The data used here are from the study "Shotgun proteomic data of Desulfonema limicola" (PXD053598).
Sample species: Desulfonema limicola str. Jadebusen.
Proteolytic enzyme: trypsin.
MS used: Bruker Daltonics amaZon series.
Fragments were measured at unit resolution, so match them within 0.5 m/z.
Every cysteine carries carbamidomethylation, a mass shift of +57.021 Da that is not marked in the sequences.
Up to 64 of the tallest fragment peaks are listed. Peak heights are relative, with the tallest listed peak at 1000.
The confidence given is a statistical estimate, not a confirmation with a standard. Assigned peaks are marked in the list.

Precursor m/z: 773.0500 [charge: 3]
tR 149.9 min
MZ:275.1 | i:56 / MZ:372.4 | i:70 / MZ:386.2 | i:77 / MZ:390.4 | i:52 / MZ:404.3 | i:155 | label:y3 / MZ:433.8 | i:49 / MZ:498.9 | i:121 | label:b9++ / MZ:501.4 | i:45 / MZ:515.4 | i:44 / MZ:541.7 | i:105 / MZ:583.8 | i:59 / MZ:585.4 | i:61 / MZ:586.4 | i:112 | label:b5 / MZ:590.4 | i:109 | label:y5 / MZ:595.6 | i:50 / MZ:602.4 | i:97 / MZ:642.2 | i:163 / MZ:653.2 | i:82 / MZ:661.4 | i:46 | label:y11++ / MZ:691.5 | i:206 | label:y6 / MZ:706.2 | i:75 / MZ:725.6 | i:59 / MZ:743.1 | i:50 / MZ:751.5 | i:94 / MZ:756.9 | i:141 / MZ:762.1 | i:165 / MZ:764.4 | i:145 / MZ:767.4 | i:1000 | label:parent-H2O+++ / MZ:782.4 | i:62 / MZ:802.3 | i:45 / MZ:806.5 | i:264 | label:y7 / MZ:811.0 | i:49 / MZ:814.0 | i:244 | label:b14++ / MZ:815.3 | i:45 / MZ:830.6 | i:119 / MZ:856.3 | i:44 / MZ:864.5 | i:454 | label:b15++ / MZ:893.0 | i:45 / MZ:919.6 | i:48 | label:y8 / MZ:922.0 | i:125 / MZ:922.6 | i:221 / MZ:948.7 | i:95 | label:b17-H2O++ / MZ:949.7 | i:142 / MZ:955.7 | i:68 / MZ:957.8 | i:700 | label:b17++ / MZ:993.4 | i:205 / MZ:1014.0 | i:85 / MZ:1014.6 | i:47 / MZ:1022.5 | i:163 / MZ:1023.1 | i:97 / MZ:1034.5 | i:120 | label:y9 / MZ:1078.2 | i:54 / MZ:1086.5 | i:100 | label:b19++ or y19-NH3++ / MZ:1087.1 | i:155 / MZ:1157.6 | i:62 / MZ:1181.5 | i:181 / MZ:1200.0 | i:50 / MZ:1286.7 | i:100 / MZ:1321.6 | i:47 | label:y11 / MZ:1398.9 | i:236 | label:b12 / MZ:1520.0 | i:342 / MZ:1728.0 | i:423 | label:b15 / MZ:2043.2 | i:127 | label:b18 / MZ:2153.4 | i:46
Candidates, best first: {"ERGDQLALIWTDLDTDAEQK": 0.99}
Error: +2.1 ppm | Matched intensity: 52% | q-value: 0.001 | Protein: AMP binding domains-containing protein (dnl_54330, A0A975GIX6) | Residues: 56-75 | Protein's organism: Desulfonema limicola